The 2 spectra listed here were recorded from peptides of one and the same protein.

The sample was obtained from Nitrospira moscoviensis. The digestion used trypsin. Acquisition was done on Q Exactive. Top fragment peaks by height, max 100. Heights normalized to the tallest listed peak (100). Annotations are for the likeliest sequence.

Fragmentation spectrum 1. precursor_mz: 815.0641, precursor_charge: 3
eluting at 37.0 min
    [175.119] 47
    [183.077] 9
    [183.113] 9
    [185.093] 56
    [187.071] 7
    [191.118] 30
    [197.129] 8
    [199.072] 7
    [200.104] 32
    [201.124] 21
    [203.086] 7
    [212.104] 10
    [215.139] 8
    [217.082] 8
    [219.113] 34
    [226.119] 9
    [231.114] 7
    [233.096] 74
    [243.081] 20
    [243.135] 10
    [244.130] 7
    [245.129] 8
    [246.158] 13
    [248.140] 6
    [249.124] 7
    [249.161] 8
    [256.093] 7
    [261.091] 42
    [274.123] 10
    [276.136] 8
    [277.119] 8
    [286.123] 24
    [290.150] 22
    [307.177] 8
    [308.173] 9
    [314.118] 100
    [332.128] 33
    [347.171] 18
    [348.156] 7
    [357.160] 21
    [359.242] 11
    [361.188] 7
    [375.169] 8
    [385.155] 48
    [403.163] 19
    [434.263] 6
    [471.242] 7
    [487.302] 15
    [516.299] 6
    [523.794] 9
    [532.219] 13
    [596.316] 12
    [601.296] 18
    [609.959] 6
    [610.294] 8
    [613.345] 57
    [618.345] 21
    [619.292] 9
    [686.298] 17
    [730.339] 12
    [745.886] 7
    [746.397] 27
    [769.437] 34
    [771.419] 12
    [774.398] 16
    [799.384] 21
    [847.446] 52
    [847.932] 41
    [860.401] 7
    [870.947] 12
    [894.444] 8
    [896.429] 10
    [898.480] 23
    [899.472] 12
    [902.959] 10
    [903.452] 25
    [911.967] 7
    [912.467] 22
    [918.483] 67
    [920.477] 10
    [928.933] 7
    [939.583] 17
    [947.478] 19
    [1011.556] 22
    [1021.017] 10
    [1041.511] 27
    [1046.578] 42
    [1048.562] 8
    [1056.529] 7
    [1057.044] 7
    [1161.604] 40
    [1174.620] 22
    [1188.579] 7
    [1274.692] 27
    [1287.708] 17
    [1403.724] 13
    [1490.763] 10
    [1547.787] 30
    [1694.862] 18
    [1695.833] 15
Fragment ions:
175.119,y1
191.118,internal AF-CO
199.072,internal SE-H2O
200.104,internal AQ
203.086,internal MA
215.139,internal EL-CO
217.082,internal SE
219.113,internal AF
233.096,a2
243.081,b2-H2O
243.135,internal EL
244.130,internal DK
246.158,y2
248.140,internal QF-CO
261.091,b2
274.123,internal MAA
276.136,internal QF
290.150,internal AAF
314.118,b3-H2O
332.128,b3
347.171,internal FAQ
359.242,y3
361.188,internal AAFA
375.169,a4
385.155,b4-H2O
403.163,b4
487.302,y4
523.794,y9++
532.219,b5-H2O
618.345,y5
745.886,y13++
746.397,y6
774.398,y14++
847.446,y7
847.932,y15++
902.959,y16-H2O++
903.452,y16-NH3++
911.967,y16++
918.483,y8
947.478,y17++
1021.017,y18++
1046.578,y9
1056.529,y19++
1161.604,y10
1274.692,y11
1403.724,y12
1490.763,y13
1547.787,y14
1694.862,y15
Candidate peptides:
1. EMAAFAQFGSELDKATQMQLAR | 0.99

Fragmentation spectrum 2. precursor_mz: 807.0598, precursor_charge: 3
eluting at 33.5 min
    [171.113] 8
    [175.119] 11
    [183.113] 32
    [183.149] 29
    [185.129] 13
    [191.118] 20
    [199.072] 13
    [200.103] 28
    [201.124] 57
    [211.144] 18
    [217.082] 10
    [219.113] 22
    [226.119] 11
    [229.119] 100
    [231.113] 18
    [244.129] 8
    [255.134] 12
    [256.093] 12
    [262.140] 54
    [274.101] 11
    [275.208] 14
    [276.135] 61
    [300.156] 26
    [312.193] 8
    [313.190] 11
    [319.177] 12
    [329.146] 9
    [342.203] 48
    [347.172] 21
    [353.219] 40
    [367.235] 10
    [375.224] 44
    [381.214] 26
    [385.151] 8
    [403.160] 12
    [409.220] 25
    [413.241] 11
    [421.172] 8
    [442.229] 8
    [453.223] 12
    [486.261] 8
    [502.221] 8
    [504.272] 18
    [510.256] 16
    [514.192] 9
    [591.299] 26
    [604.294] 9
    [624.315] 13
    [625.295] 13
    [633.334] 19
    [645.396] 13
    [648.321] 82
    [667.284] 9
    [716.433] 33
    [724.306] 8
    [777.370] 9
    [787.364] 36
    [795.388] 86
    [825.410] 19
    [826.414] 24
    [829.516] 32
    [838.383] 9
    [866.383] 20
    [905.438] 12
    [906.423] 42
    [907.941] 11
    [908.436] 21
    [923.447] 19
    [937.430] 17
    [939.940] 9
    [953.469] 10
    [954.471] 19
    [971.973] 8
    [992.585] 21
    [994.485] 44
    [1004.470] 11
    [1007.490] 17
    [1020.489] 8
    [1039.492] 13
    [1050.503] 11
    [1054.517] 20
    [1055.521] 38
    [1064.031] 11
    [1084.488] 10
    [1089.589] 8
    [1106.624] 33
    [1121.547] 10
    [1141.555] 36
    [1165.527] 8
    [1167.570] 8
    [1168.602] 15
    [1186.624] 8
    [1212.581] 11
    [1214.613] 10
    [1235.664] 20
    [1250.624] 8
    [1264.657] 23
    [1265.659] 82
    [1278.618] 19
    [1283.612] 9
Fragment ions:
201.124,a2
229.119,b2
244.129,y2-H2O
262.140,y2
300.156,internal DLA
313.190,internal LAQ
342.203,b3
347.172,internal FAQ
375.224,y3
413.241,b4
421.172,internal FGSE
453.223,y8-H2O++
486.261,y4-H2O
504.272,y4
591.299,y5
604.294,b10++
648.321,y6
795.388,y7
905.438,y8-H2O
906.423,y8-NH3
907.941,y16-CH4SO++
908.436,y16-CH4SO++ M+1
923.447,y8
939.940,y16++
994.485,y9
1007.490,y18-CH4SO++
1039.492,y18++
1141.555,y10
1212.581,y11
1214.613,b11-CH4SO
1250.624,a11
1278.618,b11
Candidate peptides:
1. LDLAQYREM(ox)AAFAQFGSELDK | 0.99

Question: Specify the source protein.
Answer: ATP synthase subunit alpha (atpA, A0A0K2G725).

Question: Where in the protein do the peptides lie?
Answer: LDLAQYREMAAFAQFGSELDK (384-404), EMAAFAQFGSELDKATQMQLAR (391-412).

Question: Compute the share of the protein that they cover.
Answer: 6% of the sequence (29 out of 505 residues).